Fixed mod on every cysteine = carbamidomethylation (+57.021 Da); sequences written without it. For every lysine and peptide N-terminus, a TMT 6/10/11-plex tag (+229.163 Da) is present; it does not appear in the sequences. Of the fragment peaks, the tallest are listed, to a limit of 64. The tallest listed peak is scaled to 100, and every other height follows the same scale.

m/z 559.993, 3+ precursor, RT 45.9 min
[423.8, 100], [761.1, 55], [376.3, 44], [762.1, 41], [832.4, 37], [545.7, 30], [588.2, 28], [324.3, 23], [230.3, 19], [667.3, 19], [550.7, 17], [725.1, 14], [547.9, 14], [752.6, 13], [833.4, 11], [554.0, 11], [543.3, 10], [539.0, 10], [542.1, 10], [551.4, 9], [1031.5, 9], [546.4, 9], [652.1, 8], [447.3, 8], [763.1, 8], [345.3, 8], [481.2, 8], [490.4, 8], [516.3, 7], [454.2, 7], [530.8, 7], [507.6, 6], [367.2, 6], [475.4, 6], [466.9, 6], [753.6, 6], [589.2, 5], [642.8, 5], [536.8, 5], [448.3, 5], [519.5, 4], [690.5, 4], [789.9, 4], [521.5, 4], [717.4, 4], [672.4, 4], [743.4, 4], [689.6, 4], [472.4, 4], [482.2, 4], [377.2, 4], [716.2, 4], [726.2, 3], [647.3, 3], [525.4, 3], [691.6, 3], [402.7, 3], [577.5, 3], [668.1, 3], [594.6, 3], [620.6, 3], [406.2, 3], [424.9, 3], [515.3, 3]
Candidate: DAGDEDLKK - 0.99
Monoisotopic mass: 1676.9554 Da; Bonds covered: 5 of 8; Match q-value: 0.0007; Source protein: DnaJ homolog subfamily B member 14 (DNAJB14, Q8TBM8); Residues: 118-126; Neutral mass: 1676.957 Da
Peak assignments: b1 at 345.3, y1 at 376.3, y1 iso1 at 377.2, y3++ at 423.8, y5++ at 545.7, p-H2O+++ at 554.0, b4 at 588.2, b4 iso1 at 589.2, b8++ at 652.1, y8++ at 667.3, b5 at 717.4, b6 at 832.4, b6 iso1 at 833.4

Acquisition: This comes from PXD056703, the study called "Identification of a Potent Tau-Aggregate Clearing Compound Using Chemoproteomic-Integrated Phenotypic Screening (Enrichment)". In terms of species, the sample is from Homo sapiens. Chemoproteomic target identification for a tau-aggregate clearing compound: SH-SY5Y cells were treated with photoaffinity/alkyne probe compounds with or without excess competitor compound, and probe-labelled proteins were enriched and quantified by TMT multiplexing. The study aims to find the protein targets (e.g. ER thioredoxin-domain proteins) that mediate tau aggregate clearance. Sample conditions: strain: SH-SY5Y; material: cell lysate; extract: streptavidin enrichment of probe-labelled proteins. The digest was prepared with trypsin. Acquired on Orbitrap Fusion Lumos with CID. Fragment m/z values are accurate only to about 0.5.